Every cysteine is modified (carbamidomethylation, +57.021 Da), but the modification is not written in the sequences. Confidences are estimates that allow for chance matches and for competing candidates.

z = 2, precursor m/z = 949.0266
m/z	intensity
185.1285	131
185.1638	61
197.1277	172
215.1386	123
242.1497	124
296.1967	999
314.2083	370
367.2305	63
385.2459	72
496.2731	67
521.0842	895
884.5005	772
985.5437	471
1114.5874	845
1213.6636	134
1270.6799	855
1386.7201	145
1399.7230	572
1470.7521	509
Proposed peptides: {"ITVIAEGVETPAQAAWLK": 0.99}
Mass error: +1.6 ppm
Intensity explained: 82%
Protein: Diguanylate cyclase (PP_4959, Q88D68)
Position in protein: 658-675
Species: Pseudomonas putida
Precursor neutral mass: 1896.039 Da
Residues whose order the peaks leave open: I1-T2, P11-K18
Fragment annotation: 884.50 -> y8, 985.54 -> y9, 1114.59 -> y10, 1213.66 -> y11, 1270.68 -> y12, 1399.72 -> y13, 1470.75 -> y14, 215.14 -> b2, 314.21 -> b3, 197.13 -> b2-H2O, 296.20 -> b3-H2O, 185.13 -> int. IA, 385.25 -> int. TVIA

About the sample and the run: This one is from Pseudomonas putida KT2440. Sample conditions: strain: PaW85 (KT2440 isogenic); material: whole cells; genotype: wild type; medium: M9 glucose + casamino acids; time: mid-log phase. Proteins were cut into peptides with trypsin. These spectra were measured on LTQ Orbitrap XL.